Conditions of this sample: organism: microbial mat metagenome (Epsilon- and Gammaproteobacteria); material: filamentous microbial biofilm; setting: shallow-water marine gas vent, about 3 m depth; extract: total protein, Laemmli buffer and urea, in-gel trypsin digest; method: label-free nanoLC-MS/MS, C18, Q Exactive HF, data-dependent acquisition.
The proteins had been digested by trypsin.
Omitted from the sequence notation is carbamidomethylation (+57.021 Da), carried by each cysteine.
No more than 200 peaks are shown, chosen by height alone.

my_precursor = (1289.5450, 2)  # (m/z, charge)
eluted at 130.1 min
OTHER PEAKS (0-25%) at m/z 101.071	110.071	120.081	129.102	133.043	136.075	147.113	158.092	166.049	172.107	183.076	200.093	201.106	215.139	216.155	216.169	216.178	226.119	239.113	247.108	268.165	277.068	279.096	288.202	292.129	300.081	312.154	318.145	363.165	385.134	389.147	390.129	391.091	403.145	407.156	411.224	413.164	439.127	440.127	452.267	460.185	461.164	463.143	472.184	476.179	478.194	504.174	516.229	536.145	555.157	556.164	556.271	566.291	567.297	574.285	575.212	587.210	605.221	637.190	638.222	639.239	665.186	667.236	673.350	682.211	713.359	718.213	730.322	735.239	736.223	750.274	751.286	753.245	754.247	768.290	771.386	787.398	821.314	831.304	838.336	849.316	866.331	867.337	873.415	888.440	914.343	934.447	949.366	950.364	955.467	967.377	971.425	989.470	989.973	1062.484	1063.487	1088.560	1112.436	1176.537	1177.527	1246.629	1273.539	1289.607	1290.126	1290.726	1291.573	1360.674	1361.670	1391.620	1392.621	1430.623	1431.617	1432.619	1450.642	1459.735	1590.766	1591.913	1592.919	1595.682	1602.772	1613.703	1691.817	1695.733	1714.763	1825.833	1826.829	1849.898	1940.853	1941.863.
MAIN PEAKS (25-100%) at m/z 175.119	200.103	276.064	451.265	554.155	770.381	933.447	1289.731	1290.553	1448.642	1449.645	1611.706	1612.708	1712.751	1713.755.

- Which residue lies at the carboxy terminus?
  Arginine (R).

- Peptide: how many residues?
  21 amino acid residues.

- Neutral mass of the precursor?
  That works out to 2577.075 Da: (m/z − 1.00728) × 2.

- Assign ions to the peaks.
  * 175.119 = y1 +R
* 288.202 = y2 +L
* 451.265 = y3 +Y
* 566.291 = y4 +D
* 713.359 = y5 +F
* 770.381 = y6 +G
* 933.447 = y7 +Y
* 1062.484 = y8 +E
* 1176.537 = y9 +N
* 1391.620 = y11 +TN
* 1448.642 = y12 +G
* 1611.706 = y13 +Y
* 1712.751 = y14 +T
* 1825.833 = y15 +I
* 1940.853 = y16 +D
* 200.103 = b2 +AQ
* 363.165 = b3 +Y
* 478.194 = b4 +D
* 638.222 = b5 +C
* 753.245 = b6 +D
* 866.331 = b7 +I
* 967.377 = b8 +T
* 158.092 = y1-NH3
* 1273.539 = y10-NH3
* 1430.623 = y12-H2O
* 1695.733 = y14-NH3
* 183.076 = b2-NH3
* 460.185 = b4-H2O
* 461.164 = b4-NH3
* 735.239 = b6-H2O
* 736.223 = b6-NH3
* 949.366 = b8-H2O
* 1112.436 = b9-H2O
* 172.107 = a2
* 838.336 = a7
* 215.139 = internal IT
* 276.064 = internal DC
* 279.096 = internal YD
* 292.129 = internal QY
* 389.147 = internal CDI
* 391.091 = internal DCD
* 407.156 = internal QYD
* 439.127 = internal YDC
* 504.174 = internal DCDI
* 554.155 = internal YDCD
* 101.071 = imm(Q)
* 120.081 = imm(F)
* 133.043 = imm(C(cam))
* 136.075 = imm(Y)
* 201.106 = b2 isotope
* 277.068 = internal DC isotope
* 440.127 = internal YDC isotope
* 452.267 = y3 isotope
* 555.157 = internal YDCD isotope
* 556.164 = internal YDCD 2nd isotope
* 567.297 = y4 isotope
* 754.247 = b6 isotope
* 771.386 = y6 isotope
* 867.337 = b7 isotope
* 934.447 = y7 isotope
* 950.364 = b8-H2O isotope
* 1063.487 = y8 isotope
* 1392.621 = y11 isotope
* 1431.617 = y12-H2O isotope
* 1432.619 = y12-H2O 2nd isotope
* 1449.645 = y12 isotope
* 1450.642 = y12 2nd isotope
* 1612.708 = y13 isotope
* 1613.703 = y13 2nd isotope
* 1713.755 = y14 isotope
* 1714.763 = y14 2nd isotope
* 1826.829 = y15 isotope
* 1941.863 = y16 isotope

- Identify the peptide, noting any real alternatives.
  AQYDCDITYGTNNEYGFDYLR
ID confidence: almost certain
Other contenders: none